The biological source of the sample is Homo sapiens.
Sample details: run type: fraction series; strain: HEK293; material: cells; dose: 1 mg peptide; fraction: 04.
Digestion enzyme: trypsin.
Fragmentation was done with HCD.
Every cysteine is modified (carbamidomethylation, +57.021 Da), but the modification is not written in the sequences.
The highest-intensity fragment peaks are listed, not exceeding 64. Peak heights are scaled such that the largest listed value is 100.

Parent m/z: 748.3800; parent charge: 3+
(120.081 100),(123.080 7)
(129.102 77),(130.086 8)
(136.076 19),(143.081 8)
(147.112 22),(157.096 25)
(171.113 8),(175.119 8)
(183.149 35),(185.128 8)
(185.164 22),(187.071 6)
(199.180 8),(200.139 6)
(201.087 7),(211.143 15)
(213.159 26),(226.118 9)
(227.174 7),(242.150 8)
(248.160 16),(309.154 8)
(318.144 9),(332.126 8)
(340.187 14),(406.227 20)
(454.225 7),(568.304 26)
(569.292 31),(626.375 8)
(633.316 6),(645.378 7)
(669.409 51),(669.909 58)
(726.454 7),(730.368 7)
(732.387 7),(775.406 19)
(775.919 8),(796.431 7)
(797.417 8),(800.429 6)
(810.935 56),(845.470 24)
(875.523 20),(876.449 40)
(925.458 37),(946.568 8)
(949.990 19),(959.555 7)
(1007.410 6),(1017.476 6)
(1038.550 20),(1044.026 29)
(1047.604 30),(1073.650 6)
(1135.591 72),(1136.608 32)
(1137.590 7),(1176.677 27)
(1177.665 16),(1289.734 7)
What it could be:
1. GVSTFMAEMLETASILRSATK (99%)
Molecular formula: C96H163N25O32S2 | Theoretical neutral mass: 2242.1337 Da | Backbone bonds with an ion: 13 of 20 | Protein's organism: Homo sapiens | Stretches of unproven order: G1-V2, S3-T4, E8-M9, S14-R17, S18-A19
Marked peaks: imm(F) (120.081), a(2)+ (129.102), y(15)++ (810.935), y(16)++ (876.449), y(10)+ (1047.604), y(19)++ (1044.026), y(11)+ (1176.677), b(2)+ (157.096), y(1)+ (147.112), y(8)+ (875.523), y(4)+ (406.227), y(17)++ (949.990), y(14)++ (775.406), y(2)+ (248.160), b(3)-H2O+ (226.118), y(9)+ (946.568), internal-IL-CO (199.180), y(1)-NH3+ (130.086), internal-MAE (332.126), y(12)++ (645.378), y(12)+ (1289.734), internal-AE (201.087), internal-IL (227.174)